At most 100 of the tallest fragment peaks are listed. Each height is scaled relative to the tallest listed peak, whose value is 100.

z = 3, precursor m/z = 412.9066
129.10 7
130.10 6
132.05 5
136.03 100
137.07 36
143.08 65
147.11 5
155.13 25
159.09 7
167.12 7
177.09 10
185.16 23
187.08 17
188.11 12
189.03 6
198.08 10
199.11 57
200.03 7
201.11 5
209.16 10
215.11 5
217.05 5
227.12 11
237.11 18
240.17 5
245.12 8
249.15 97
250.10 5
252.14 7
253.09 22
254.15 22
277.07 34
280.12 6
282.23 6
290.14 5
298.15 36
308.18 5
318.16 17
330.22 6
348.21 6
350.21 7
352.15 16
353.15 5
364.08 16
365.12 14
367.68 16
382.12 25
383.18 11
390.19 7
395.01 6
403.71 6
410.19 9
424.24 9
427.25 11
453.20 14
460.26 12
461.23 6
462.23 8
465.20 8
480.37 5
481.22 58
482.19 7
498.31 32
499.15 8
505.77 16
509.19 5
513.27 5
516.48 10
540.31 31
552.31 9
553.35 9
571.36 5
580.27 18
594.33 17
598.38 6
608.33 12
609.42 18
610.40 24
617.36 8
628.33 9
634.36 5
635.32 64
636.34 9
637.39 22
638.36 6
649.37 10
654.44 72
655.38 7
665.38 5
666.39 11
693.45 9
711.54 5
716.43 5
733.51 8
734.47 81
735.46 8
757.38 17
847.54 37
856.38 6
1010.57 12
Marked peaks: imm. Y at 136.03; y1 at 155.13; a2 at 199.11; b2-H2O at 209.16; b2 at 227.12; y2 at 254.15; y5²⁺ at 318.16; y6²⁺ at 367.68; b3 at 390.19; y7²⁺ at 424.24; y4-H2O at 480.37; y4-NH3 at 481.22; y4-NH3 isotope at 482.19; y4 at 498.31; y4 isotope at 499.15; y8²⁺ at 505.77; y5-H2O at 617.36; y5 at 635.32; y5 isotope at 636.34; y6-H2O at 716.43; y6 at 734.47; y6 isotope at 735.46; y7 at 847.54; y8 at 1010.57
Rank 1: IIYIVHDEVK[Label:13C(6)15N(2)] (0.99)
PTMs: a heavy SILAC label on K10 | Formula: C52[13C]6H93N11[15N]2O16 | Monoisotopic mass: 1235.7005 Da | Bond coverage: 7 of 9 | From protein: Proteasome subunit alpha type-3 (PSMA3, P25788) | Protein positions: 197-206 | Protein's organism: Homo sapiens | Measured neutral mass: 1235.698 Da | Order taken from the database: D7-E8

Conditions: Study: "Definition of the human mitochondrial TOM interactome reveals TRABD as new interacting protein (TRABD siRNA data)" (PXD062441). Sample organism: Homo sapiens. Experimental condition: strain: HEK293 Flp-In T-REx; material: whole cell lysate; medium: SILAC DMEM high glucose with 10% dialyzed FBS; time: 72 h after siRNA transfection; silac mix: TRABD siRNA versus non-targeting siRNA. Peptides were generated by digestion with trypsin. How were the spectra acquired? On Orbitrap Ascend, using HCD. Expect fragment mass errors of up to 0.5 m/z.